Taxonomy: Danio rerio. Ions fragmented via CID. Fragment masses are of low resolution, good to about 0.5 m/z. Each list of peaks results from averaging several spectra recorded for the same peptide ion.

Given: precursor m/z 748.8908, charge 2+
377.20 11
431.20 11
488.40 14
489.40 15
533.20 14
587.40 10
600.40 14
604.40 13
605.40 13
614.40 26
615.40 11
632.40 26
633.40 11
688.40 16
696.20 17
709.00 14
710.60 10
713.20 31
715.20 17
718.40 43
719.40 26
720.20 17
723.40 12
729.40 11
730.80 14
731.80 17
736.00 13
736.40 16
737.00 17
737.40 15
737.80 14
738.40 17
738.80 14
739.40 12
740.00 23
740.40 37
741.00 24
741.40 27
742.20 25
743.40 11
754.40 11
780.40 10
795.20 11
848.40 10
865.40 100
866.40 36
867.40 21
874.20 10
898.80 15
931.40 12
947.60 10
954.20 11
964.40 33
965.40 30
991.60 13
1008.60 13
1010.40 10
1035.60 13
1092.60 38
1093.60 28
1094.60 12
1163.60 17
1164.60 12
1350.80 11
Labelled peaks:
489.40  y4+
718.40  y6+
865.40  y7+
964.40  y8+
1035.60  y9+
1092.60  y10+
1163.60  y11+
533.20  b6+
632.40  b7+
1008.60  b10+
1350.80  b13+
848.40  y7-NH3+
614.40  b7-H2O+
377.20  a4+
604.40  a7+
740.00  parent-H2O++
615.40  b7-H2O+ isotope
633.40  b7+ isotope
719.40  y6+ isotope
866.40  y7+ isotope
1093.60  y10+ isotope
1164.60  y11+ isotope
Assignment: YGLAGAVFTQNIDK (confident)
Modifications: none
Chemical formula: C68H105N17O21
Share of listed intensity explained: 45%
Residues the ladder does not order: Y1-L3, T9-Q10, N11-D13